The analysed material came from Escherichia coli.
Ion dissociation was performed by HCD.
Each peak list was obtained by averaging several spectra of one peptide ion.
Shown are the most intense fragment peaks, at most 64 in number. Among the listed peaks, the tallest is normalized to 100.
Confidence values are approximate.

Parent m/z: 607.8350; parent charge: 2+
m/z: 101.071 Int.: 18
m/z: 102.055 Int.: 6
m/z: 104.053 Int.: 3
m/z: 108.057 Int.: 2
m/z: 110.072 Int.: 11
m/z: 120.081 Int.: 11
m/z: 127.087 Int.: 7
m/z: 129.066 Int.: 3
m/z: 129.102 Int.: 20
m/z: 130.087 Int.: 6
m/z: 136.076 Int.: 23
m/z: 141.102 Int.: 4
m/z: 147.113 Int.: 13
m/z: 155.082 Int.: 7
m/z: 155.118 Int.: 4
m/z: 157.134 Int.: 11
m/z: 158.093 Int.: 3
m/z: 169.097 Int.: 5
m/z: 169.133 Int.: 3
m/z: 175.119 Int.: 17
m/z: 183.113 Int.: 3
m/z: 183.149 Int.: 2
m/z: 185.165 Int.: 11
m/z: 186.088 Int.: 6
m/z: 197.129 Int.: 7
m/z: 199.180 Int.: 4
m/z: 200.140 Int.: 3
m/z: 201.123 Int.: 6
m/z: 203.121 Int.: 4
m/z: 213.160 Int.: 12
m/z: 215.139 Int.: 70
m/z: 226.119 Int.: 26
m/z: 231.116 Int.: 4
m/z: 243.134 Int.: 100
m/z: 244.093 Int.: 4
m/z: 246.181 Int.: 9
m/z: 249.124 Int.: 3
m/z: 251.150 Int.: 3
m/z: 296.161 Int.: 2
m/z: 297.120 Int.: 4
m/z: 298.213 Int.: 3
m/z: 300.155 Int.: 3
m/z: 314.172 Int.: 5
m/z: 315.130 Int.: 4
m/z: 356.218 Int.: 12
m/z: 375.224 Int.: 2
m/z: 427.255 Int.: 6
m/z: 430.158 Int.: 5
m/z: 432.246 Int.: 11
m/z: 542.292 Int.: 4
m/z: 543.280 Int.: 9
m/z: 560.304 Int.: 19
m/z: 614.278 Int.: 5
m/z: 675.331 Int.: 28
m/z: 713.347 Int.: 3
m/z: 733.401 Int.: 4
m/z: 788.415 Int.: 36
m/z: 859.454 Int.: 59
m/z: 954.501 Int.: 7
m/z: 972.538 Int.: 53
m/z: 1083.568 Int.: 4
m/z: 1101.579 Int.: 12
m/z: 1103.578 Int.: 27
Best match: IEIALDQGEVK, 99%
Chemical formula: C53H91N13O19 | Monoisotopic mass: 1213.6554 Da | Matched intensity: 69% | Protein match: Inorganic triphosphatase (ygiF, P30871) | Location: 138-148 | Protein's organism: Escherichia coli
Fragment ions: 101.071 immonium Q, 102.055 immonium E, 129.102 y1-H2O, 130.087 y1-NH3, 147.113 y1, 158.093 QG-CO internal, 186.088 QG internal, 215.139 a2, 243.134 b2, 244.093 DQ internal, 246.181 y2, 296.161 EIA-H2O internal, 297.120 QGE-H2O internal, 298.213 IAL internal, 300.155 ALD internal, 314.172 EIA internal, 315.130 QGE internal, 356.218 b3, 375.224 y3, 427.255 b4, 430.158 DQGE internal, 432.246 y4, 542.292 y5-H2O, 543.280 y5-NH3, 560.304 y5, 675.331 y6, 788.415 y7, 859.454 y8, 972.538 y9, 1083.568 y10-H2O, 1101.579 y10